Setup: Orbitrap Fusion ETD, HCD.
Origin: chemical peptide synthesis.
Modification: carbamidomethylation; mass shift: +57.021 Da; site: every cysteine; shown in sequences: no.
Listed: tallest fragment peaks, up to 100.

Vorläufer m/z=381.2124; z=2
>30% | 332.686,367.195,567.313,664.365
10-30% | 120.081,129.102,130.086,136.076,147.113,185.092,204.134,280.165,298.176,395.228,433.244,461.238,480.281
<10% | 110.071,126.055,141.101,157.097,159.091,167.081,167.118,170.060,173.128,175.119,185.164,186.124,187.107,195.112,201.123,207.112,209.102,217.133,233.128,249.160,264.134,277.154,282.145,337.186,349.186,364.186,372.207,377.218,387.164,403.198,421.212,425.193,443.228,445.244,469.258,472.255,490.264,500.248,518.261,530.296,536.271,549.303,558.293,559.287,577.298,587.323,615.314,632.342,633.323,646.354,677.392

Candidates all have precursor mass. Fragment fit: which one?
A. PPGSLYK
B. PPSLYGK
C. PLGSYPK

B.

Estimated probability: 0.99
Matched peaks: 664.365 = y6 | 332.686 = y6²⁺ | 367.195 = y3 | 567.313 = y5 | 204.134 = y2 | 129.102 = y1-H2O | 298.176 = PSL internal | 147.113 = y1 | 480.281 = y4 | 280.165 = PSL-H2O internal | 130.086 = y1-NH3 | 395.228 = b4 | 136.076 = immonium Y | 185.092 = PS internal | 461.238 = PSLY internal | 646.354 = y6-H2O | 530.296 = a5 | 186.124 = y2-H2O | 282.145 = b3 | 167.081 = PS-H2O internal | 157.097 = PS-CO internal | 558.293 = b5 | 549.303 = y5-H2O | 167.118 = a2 | 195.112 = b2 | 615.314 = b6 | 173.128 = SL-CO internal | 518.261 = PSLYG internal | 201.123 = SL internal | 187.107 = y2-NH3 | 264.134 = b3-H2O | 364.186 = SLY internal | 349.186 = y3-H2O | 249.160 = LY-CO internal | 421.212 = SLYG internal | 559.287 = b5 M+1 | 587.323 = a6 | 277.154 = LY internal | 372.207 = precursor-H2O²⁺ | 377.218 = b4-H2O